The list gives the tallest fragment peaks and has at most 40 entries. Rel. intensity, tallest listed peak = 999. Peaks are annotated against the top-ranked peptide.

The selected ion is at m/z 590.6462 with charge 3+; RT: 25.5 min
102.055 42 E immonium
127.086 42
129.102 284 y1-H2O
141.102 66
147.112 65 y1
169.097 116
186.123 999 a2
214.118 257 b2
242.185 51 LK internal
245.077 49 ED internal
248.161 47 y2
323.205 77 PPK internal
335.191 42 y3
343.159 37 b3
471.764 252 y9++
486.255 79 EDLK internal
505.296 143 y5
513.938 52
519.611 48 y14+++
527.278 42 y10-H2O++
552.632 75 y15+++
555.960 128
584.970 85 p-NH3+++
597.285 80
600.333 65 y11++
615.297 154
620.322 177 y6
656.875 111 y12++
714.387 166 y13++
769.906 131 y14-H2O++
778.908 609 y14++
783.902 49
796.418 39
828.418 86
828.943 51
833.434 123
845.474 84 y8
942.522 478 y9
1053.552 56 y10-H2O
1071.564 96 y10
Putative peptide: NVEDLKEPPKN[Deamidated]GISTK (confident, 99%)
Chemical formula: C76H128N20O28
Theoretical neutral mass: 1768.9207 Da
Mass error: -2.2 ppm
Intensity explained: 82%
Bonds covered: 13 of 15
Order not shown by the fragments: P9-K10, G12-I13

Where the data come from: The sample was obtained from Homo sapiens. The technique used to fragment the peptides was HCD.